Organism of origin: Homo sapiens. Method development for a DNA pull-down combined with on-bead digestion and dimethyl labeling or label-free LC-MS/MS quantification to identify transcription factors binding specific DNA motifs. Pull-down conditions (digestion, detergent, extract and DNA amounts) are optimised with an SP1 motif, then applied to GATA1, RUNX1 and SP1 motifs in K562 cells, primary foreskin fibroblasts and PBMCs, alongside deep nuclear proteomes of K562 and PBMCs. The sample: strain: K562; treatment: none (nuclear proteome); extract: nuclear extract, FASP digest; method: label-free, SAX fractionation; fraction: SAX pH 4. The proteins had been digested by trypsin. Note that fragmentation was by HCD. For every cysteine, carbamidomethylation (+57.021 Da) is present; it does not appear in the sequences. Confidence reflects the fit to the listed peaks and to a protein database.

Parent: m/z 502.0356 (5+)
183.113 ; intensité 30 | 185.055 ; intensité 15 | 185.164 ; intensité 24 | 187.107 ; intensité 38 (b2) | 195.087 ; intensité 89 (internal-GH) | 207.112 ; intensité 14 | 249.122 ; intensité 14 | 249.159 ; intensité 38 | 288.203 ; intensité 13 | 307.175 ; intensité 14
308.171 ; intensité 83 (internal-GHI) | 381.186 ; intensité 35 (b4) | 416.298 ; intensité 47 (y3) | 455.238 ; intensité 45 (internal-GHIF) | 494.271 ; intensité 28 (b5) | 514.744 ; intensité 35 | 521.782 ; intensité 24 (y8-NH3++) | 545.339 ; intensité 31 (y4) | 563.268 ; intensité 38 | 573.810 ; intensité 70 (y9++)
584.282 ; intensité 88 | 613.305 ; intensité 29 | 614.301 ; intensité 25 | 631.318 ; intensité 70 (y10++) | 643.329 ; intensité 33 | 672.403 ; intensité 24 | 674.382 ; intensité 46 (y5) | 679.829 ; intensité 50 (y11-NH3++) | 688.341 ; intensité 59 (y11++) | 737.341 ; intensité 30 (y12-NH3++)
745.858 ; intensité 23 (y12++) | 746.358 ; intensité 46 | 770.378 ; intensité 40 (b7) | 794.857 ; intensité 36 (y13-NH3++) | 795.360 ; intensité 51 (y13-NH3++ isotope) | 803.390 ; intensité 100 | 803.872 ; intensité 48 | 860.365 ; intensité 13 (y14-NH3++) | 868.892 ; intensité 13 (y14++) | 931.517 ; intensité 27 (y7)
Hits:
1) SVGHIFEMDDNDSQKEEEIRK (high, 99%)
Mods: none
Elemental formula: C104H164N30O40S
Calculated mass: 2505.1442 Da
Error: -1.0 ppm
Source protein: NGFI-A-binding protein 2 (NAB2, Q15742)
Protein positions: 277-297